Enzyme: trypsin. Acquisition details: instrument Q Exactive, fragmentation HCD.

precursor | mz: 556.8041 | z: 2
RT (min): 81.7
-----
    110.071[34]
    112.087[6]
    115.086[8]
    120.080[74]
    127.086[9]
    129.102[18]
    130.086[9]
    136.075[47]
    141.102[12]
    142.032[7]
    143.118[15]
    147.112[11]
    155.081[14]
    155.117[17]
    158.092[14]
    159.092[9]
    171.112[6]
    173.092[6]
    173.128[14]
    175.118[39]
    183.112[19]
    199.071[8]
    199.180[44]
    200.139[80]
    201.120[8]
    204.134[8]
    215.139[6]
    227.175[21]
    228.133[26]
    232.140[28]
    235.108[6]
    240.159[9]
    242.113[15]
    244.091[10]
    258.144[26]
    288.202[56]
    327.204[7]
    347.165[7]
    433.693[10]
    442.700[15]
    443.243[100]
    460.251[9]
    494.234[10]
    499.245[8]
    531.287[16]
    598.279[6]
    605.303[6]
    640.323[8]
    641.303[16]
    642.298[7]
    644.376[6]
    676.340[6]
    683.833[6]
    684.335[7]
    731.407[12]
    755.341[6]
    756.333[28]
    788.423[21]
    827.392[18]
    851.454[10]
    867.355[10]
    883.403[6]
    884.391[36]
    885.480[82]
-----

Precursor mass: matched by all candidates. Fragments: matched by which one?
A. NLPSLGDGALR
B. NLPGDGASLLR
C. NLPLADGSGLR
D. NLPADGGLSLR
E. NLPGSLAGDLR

E, NLPGSLAGDLR. Matched b and y fragment ions: 7 for A, 7 for B, 6 for C, 6 for D and 10 for E.

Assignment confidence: 99%
Marked peaks:
112.087: immonium R-NH3
158.092: y1-NH3+
175.118: y1+
200.139: a2+
228.133: b2+
242.113: internal-PGS
244.091: internal-AGD
258.144: internal-GSL
288.202: y2+
443.243: y9++
460.251: y4+
531.287: y5+
644.376: y6+
731.407: y7+
788.423: y8+
885.480: y9+